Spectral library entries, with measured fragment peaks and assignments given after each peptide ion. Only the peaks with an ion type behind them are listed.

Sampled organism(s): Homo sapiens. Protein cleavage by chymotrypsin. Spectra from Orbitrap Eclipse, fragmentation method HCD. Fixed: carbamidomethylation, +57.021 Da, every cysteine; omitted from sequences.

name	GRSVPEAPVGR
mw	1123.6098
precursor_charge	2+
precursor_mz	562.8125
# M/Z,I(rel),ion
158.092,7.8,y1-NH3
175.118,32.3,y1
197.103,35.7,b2-NH3
197.126,7.5,int VP
214.129,19.4,b2
227.104,7.2,int PE
232.140,9.5,y2
284.134,21.5,b3-NH3
301.161,10.3,b3
349.185,13.7,b7++
363.201,23.2,y7++
397.712,7.1,b8++
400.232,16.9,b4
411.237,12.1,y4-NH3
428.261,15.8,y4
499.298,69.0,y5
553.807,19.3,precursor-H2O++
598.333,11.5,a6
626.325,54.6,b6
697.362,50.1,b7
725.393,100.0,y7
824.456,19.8,y8
865.491,12.6,a9
893.481,14.4,b9
911.495,45.8,y9
950.500,17.2,b10
Est. probability: 99%

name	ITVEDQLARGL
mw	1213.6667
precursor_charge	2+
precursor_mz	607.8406
# M/Z,I(rel),ion
132.102,6.6,y1
171.113,11.2,y2-H2O
173.129,60.6,int TV-CO
187.144,36.5,a2
197.129,26.8,b2-H2O
201.124,43.6,int TV
215.139,31.5,b2
229.119,16.7,int VE
296.198,19.8,b3-H2O
345.225,12.5,y3
416.262,21.7,y4
529.347,19.5,y5
657.406,28.3,y6
772.432,62.2,y7
883.469,13.1,y8-H2O
884.457,9.4,y8-NH3
901.475,100.0,y8
1000.542,90.4,y9
1083.586,6.6,b10
1101.588,48.4,y10
Est. probability: 99%